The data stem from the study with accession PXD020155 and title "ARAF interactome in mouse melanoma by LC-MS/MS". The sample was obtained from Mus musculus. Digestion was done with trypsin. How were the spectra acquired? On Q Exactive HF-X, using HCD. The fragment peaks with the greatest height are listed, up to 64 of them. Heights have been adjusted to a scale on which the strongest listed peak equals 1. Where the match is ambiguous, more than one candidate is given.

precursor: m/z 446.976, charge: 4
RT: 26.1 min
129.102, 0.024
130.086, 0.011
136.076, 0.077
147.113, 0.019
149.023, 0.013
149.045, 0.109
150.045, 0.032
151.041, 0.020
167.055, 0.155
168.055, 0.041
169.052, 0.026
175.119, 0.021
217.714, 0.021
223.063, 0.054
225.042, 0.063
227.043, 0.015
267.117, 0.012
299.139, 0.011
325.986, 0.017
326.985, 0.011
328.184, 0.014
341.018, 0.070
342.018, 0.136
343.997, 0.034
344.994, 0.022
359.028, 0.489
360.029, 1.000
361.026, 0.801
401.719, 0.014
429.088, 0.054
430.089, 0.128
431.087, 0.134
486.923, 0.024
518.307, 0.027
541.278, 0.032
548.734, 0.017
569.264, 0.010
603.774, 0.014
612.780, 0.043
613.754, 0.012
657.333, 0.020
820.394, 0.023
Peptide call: YYTRLGNDFHTNKR
Confidence in the match: probable
PTMs: none
Order not shown by the fragments: T3-D8, T11-K13
Marked peaks:
m/z 136.076: immonium Y
m/z 175.119: y1
m/z 299.139: a2
m/z 328.184: y5^2
m/z 401.719: y6^2
m/z 486.923: y12^3
m/z 518.307: y4
m/z 541.278: y13^3